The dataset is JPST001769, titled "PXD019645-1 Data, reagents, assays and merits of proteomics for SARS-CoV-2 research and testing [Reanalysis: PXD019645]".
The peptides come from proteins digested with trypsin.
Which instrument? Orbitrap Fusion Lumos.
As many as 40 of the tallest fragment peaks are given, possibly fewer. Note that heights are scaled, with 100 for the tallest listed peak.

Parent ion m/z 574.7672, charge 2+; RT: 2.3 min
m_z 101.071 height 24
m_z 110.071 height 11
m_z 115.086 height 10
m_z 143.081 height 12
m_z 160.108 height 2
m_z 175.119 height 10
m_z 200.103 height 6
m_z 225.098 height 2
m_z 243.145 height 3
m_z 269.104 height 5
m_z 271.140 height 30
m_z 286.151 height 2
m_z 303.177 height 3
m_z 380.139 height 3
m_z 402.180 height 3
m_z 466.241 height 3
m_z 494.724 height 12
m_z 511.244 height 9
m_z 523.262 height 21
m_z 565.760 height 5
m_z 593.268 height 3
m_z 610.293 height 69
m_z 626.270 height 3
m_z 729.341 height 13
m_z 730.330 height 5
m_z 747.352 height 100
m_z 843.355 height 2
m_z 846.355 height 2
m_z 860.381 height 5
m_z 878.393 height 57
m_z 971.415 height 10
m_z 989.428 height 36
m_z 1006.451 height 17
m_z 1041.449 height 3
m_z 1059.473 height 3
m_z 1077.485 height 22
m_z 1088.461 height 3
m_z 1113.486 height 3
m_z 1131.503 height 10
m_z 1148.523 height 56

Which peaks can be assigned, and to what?
Imm-Q 101.07 | Imm-H 110.07 | a2 115.09 | b2 143.08 | y1 175.12 | internal AQ 200.10 | internal HS 225.10 | a3 243.15 | internal MH 269.10 | b3 271.14 | y2-NH3 286.15 | y2 303.18 | b4 402.18 | y3 466.24 | y8-H2O++ 494.72 | y4 523.26 | p-H2O++ 565.76 | y5-NH3 593.27 | y5 610.29 | b6 626.27 | y6-H2O 729.34 | y6-NH3 730.33 | y6 747.35 | b8 846.36 | y7-H2O 860.38 | y7 878.39 | y8-NH3 989.43 | y8 1006.45 | y9-H2O 1059.47 | y9 1077.49 | p 1148.52

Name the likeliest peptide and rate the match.
* AAQMHSGYQR, 0.99

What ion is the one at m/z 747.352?
The peak at m/z 747.352 is the ion y6, which here means the last 6 residues (HSGYQR), charge 1+.

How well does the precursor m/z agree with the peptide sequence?
The error is +0.5 ppm, given a calculated m/z of 574.7669.